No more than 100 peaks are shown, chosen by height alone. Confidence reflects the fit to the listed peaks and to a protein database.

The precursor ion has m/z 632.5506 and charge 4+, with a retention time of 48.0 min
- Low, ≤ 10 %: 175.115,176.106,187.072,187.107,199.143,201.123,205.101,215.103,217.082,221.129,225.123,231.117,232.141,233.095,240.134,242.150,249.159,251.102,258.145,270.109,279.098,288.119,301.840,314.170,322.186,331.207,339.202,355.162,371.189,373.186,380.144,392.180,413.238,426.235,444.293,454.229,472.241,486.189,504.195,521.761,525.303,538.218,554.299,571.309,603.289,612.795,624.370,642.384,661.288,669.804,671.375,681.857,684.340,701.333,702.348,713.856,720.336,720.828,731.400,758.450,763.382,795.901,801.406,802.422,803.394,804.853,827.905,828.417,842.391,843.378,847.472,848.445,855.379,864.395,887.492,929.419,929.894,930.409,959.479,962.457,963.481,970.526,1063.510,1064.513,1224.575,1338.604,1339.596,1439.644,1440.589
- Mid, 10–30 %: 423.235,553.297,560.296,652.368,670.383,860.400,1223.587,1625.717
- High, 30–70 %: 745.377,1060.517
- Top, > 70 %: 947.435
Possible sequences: {"EKDVVVMTGETDYLSDGQHTFR": "secure, 99%"}
Modified residues: none | Calculated monoisotopic mass: 2526.1697 Da | Precursor mass error: +1.4 ppm | Source protein: Thiamine phosphate synthase/TenI domain-containing protein (SMACR_02265, A0A8S8ZJF8) | Species: Sordaria macrospora | Observed mass: 2526.173 Da | Order not shown by the fragments: E1-K2, D3-V4, G17-Q18, F21-R22
Fragment annotation: 322.186 [y2]; 423.235 [y3]; 560.296 [y4]; 745.377 [y6]; 373.186 [y6^2]; 860.400 [y7]; 947.435 [y8]; 1060.517 [y9]; 1223.587 [y10]; 1338.604 [y11]; 669.804 [y11^2]; 1439.644 [y12]; 720.336 [y12^2]; 1625.717 [y14]; 929.419 [y16^2]; 258.145 [b2]; 472.241 [b4]; 571.309 [b5]; 670.383 [b6]; 801.406 [b7]; 959.479 [b9]; 842.391 [y7-H2O]; 843.378 [y7-NH3]; 930.409 [y8-NH3]; 521.761 [y9-H2O^2]; 603.289 [y10-H2O^2]; 661.288 [y11-NH3^2]; 804.853 [y14-NH3^2]; 855.379 [y15-NH3^2]; 240.134 [b2-H2O]; 355.162 [b3-H2O]; 454.229 [b4-H2O]; 553.297 [b5-H2O]; 652.368 [b6-H2O]; 642.384 [a6]; 187.072 [int. GE]; 187.107 [int. DV-CO]; 199.143 [int. VV]; 201.123 [int. LS]; 205.101 [int. MT-CO]; 215.103 [int. DV]; 217.082 [int. TD]; 231.117 [int. VM]; 233.095 [int. MT]; 251.102 [int. DY-CO]; 270.109 [int. TGE-H2O]; 279.098 [int. DY]; 288.119 [int. TGE]; 314.170 [int. DVV]; 380.144 [int. TDY]; 392.180 [int. DYL]; 413.238 [int. DVVV]; 554.299 [b5-H2O+i]
Probably mixed in: LQEVYDLM[Oxidation]EEGKIVGR (3+, m/z 632.32): 232.141 [y2]; 242.150 [b2]; 331.207 [y3]; 444.293 [y4]; 758.450 [y7]; 887.492 [y8]

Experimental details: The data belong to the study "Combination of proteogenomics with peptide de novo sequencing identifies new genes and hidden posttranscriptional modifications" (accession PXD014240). Sample species: Sordaria macrospora. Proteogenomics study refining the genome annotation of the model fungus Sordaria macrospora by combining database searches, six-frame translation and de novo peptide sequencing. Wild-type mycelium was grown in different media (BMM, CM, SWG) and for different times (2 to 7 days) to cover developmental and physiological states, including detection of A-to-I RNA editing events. Sample conditions: strain: R19027 (wild type); genotype: wild type; genome: PRJNA391581; material: mycelium; time: 7 days; medium: BMM liquid medium; method: trypsin digestion, pH 8. Digestion enzyme: trypsin.